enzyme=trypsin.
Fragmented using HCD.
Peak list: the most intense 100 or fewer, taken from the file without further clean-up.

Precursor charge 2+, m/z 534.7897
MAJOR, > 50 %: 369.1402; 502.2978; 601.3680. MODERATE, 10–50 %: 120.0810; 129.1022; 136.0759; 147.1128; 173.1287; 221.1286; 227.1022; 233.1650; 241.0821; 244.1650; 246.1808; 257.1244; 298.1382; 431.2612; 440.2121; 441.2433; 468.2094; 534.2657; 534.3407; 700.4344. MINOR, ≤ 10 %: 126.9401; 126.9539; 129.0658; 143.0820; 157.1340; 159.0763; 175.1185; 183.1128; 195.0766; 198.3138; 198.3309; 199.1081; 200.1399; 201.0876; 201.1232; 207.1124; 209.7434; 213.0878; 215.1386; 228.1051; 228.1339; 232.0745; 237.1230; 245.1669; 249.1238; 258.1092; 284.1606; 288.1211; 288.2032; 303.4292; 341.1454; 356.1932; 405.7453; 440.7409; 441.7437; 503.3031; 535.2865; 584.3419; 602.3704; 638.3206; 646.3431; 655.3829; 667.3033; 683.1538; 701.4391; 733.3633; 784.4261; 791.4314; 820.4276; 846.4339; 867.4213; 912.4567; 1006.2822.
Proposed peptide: [Gln->pyro-Glu]-QEQVVAGQVK
Est. probability: 99%
Alternative assignments: nothing close
Molecular formula: C46H77N13O16 | Monoisotopic mass: 1067.5611 Da | Matched intensity: 56% | Bonds covered: 7 of 9 | Residues whose order the peaks leave open: Q1-E2, G7-Q8
Ions assigned: int. AG at 129.0658, y1-H2O at 129.1022, y1 at 147.1128, int. QV-CO at 200.1399, a2 at 213.0878, int. QV at 228.1339, b2 at 241.0821, y2 at 246.1808, int. AGQ at 257.1244, int. EQ at 258.1092, a3 at 341.1454, int. VAGQ at 356.1932, b3 at 369.1402, y4 at 431.2612, a4 at 440.2121, b4 at 468.2094, y5 at 502.2978, y5 M+1 at 503.3031, y6-NH3 at 584.3419, y6 at 601.3680, y6 M+1 at 602.3704, b6 at 638.3206, y7 at 700.4344, y7 M+1 at 701.4391